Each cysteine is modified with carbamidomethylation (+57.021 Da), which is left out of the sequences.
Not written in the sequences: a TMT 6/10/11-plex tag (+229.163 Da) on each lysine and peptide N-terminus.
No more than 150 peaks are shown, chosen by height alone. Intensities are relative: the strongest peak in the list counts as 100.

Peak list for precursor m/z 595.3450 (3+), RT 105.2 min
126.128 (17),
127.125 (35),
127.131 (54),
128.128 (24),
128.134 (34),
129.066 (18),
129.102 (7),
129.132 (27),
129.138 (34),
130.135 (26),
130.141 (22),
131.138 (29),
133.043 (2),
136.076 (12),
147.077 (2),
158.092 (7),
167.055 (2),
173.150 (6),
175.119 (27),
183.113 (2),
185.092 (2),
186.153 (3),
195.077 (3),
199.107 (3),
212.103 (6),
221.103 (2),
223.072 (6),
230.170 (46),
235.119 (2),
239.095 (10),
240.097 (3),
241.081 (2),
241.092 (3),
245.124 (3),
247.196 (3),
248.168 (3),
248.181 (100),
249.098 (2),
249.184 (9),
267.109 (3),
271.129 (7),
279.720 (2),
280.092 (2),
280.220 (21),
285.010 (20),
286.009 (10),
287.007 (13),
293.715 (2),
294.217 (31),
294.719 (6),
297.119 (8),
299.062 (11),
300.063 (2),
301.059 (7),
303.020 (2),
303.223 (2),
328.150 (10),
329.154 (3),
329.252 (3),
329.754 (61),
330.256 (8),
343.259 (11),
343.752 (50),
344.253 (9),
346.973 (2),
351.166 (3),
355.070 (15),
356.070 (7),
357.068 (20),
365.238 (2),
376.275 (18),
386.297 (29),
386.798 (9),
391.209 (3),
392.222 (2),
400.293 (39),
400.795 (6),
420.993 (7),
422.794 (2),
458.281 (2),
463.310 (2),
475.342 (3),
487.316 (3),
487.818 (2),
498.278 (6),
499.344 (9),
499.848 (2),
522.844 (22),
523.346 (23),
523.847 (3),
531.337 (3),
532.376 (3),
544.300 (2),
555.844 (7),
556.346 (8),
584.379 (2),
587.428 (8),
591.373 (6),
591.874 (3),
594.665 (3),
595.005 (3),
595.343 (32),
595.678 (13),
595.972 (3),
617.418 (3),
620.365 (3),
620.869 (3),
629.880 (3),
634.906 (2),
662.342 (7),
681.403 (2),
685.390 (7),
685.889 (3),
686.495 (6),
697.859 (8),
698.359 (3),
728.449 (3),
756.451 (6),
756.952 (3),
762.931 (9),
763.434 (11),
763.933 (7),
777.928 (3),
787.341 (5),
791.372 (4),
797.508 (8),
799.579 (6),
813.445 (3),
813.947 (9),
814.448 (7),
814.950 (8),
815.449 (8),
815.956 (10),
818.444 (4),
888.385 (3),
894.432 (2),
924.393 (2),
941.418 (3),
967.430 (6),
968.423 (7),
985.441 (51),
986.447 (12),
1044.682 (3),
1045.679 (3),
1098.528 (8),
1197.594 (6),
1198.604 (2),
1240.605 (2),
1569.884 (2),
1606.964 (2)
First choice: KVIPTTCTYSR
Certainty: 99%
PTMs: only the fixed ones; Chemical formula: C73[13C]8H136N18[15N]2O22S; Precursor error: +3.6 ppm; Source protein: WD repeat-containing protein 70 (WDR70, Q9NW82); Position in protein: 332-342; Precursor neutral mass: 1783.013 Da; Residues the ladder does not order: T6-C7, T8-S10
Ion assignments: 175.119 (y1), 787.341 (y6), 888.385 (y7), 985.441 (y8), 329.154 (y8+++), 1098.528 (y9), 1197.594 (y10), 587.428 (b1), 294.217 (b1++), 686.495 (b2), 343.752 (b2++), 799.579 (b3), 400.293 (b3++), 499.344 (b5++), 629.880 (b7++), 158.092 (y1-NH3), 245.124 (y2-NH3), 967.430 (y8-H2O), 595.343 (p+++), 133.043 (imm. C(cam)), 136.076 (imm. Y), 230.170 (intact tag), 126.128 (tag reporter), 127.125 (tag reporter), 127.131 (tag reporter), 128.128 (tag reporter), 128.134 (tag reporter), 129.132 (tag reporter), 129.138 (tag reporter), 130.135 (tag reporter), 130.141 (tag reporter), 131.138 (tag reporter), 294.719 (b1++ isotope), 344.253 (b2++ isotope), 400.795 (b3++ isotope), 499.848 (b5++ isotope), 595.678 (p+++ isotope), 986.447 (y8 isotope), 1198.604 (y10 isotope)

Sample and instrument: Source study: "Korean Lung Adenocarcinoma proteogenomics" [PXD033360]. Source organism: Homo sapiens. Conditions of this sample: material: lung tissue; clinical group: never-smoker lung adenocarcinoma without EGFR or ALK alteration; extract: tryptic peptides, high-pH reversed-phase fraction, global proteome; fraction: 23. The proteins were cleaved with trypsin. MS2 spectra: HCD, acquired on Q Exactive.